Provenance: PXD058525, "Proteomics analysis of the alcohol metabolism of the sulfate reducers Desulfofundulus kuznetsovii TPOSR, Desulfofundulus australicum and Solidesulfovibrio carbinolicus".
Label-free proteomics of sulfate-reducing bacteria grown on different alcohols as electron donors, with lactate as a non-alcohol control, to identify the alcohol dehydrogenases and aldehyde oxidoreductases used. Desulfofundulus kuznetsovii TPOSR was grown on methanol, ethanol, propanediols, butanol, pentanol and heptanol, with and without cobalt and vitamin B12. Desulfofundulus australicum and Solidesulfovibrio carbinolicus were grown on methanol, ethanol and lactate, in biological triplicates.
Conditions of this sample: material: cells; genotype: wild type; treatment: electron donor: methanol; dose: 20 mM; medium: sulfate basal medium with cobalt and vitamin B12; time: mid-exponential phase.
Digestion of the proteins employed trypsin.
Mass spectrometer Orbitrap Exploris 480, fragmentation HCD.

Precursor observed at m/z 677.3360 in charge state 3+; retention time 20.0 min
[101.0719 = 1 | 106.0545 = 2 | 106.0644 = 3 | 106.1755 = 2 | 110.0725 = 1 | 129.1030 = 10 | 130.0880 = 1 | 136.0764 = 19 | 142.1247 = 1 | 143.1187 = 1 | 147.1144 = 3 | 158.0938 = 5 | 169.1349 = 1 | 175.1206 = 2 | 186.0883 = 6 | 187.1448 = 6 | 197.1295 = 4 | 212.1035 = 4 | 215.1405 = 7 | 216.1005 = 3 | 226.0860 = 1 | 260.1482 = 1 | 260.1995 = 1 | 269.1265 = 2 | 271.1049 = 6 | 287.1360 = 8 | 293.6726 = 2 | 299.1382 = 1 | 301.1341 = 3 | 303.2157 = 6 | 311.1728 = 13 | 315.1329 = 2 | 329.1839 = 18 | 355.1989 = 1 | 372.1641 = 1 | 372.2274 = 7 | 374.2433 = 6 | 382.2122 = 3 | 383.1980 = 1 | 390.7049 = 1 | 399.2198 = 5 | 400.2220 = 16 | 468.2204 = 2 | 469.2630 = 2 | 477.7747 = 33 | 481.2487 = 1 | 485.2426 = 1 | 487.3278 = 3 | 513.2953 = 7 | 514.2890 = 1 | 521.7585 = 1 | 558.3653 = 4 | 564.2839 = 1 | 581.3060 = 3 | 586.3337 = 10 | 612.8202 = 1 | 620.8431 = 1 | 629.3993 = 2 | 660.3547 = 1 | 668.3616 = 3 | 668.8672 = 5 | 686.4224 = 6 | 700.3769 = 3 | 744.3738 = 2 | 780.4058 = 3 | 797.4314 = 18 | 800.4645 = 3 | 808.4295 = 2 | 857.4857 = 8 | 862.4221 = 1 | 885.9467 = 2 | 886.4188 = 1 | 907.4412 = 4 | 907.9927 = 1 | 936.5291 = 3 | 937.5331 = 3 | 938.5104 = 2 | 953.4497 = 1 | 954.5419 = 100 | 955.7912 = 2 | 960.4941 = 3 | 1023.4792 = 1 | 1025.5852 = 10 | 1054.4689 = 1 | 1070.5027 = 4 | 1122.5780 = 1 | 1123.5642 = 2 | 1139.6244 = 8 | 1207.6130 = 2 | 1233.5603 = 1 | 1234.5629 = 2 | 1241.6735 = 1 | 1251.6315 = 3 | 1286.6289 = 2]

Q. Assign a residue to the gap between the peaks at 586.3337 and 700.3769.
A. A residue mass of 114.0429, that of asparagine (N), matches the observed gap of 114.0432.

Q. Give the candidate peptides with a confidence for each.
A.
- MKDAQGIYYYPNPADKR | very high, 99%

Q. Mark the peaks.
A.
101.0719 imm(Q)
136.0764 imm(Y)
158.0938 y1-NH3
175.1206 y1
260.1482 b2
293.6726 y5²⁺
303.2157 y2
390.7049 y7-NH3²⁺
399.2198 y7²⁺
586.3337 y5
700.3769 y6
744.3738 b7
780.4058 y7-NH3
797.4314 y7
907.4412 b8
960.4941 y8
1070.5027 b9
1123.5642 y9
1233.5603 b10
1234.5629 b10 isotope
1286.6289 y10
Apparently also in the isolation window: LTNAPGNGAAIGGLK (2+), giving y1 147.1144, b2 215.1405, y2 260.1995, b3 329.1839, y4 374.2433, b4 400.2220, y5 487.3278, y6 558.3653, y7 629.3993, y8 686.4224, y9 800.4645, y10 857.4857, y11 954.5419, y12 1025.5852, y13 1139.6244